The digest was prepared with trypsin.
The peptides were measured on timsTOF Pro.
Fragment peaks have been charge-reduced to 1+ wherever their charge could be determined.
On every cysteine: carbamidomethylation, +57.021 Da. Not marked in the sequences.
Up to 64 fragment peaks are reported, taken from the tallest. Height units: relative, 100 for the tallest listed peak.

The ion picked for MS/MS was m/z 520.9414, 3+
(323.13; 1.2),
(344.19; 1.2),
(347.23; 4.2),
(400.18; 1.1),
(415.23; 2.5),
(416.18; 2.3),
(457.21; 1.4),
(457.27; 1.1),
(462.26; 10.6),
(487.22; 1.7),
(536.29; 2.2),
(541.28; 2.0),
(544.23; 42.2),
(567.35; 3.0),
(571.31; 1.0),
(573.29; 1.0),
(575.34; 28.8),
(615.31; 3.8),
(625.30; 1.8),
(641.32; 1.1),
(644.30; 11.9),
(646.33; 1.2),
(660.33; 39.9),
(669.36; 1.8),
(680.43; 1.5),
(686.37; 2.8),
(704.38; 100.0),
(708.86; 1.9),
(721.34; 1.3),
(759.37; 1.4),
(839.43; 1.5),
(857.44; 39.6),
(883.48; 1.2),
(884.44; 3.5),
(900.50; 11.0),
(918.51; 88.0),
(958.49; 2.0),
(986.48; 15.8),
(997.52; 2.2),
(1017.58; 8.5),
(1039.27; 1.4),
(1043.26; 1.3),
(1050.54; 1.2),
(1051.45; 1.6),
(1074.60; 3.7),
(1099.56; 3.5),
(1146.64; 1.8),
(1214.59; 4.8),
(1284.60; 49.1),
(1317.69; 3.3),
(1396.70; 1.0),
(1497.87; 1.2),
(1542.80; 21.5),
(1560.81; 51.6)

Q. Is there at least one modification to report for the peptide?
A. Modified: yes (hydroxyisobutyrylation on K8).

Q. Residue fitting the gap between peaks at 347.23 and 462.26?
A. The residue matching the gap of 115.03 is aspartate (D), residue mass 115.03.

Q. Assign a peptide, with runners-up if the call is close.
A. DKGDAGVK[hydroxyisobutyryl]ELDSLK
Confidence: strong
Could also be: none in contention

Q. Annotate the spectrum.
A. 344.19 y6-NH3++ | 347.23 y3 | 416.18 b4 | 457.27 int K[hydroxyisobutyryl]EL | 462.26 y4 | 487.22 b5 | 541.28 b10-H2O++ | 544.23 b6 | 575.34 y5 | 625.30 b7-H2O | 686.37 y6-H2O | 704.38 y6 | 839.43 b8-H2O | 857.44 b8 | 900.50 y7-H2O | 918.51 y7 | 986.48 b9 | 1017.58 y8 | 1074.60 y9 | 1099.56 b10 | 1214.59 b11 | 1284.60 b12-NH3 | 1317.69 y12 | 1396.70 b13-H2O | 1560.81 parent